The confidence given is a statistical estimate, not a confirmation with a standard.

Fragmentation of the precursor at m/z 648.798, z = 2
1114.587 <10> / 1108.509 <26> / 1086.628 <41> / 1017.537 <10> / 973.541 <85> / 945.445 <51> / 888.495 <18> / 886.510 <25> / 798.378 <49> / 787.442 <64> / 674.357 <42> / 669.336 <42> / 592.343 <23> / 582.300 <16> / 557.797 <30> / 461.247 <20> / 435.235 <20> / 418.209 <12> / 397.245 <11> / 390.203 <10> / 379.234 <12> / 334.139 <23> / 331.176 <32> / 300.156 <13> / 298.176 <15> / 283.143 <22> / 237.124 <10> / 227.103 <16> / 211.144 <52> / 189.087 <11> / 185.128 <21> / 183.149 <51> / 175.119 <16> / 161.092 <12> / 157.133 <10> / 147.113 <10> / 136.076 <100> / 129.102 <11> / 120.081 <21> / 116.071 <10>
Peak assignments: 136.076 imm Y, 945.445 y7, 798.378 y6, 669.336 y5, 1108.509 y8, 334.139 b3-H2O, 120.081 imm F, 435.235 y3, 175.119 y1, 582.300 y4, 161.092 a2, 418.209 y3-NH3, 189.087 b2
Sequence: STYFESFPYR, 99%
Modifications: none
Monoisotopic mass: 1295.5823 Da
Intensity explained: 37%
Cleavages seen: 7 of 9
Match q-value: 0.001
Termini: one end was not made by the enzyme
Order not shown by the fragments: S1-T2, P8-Y9

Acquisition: Peptides were produced with trypsin as the protease. Fragmentation: HCD.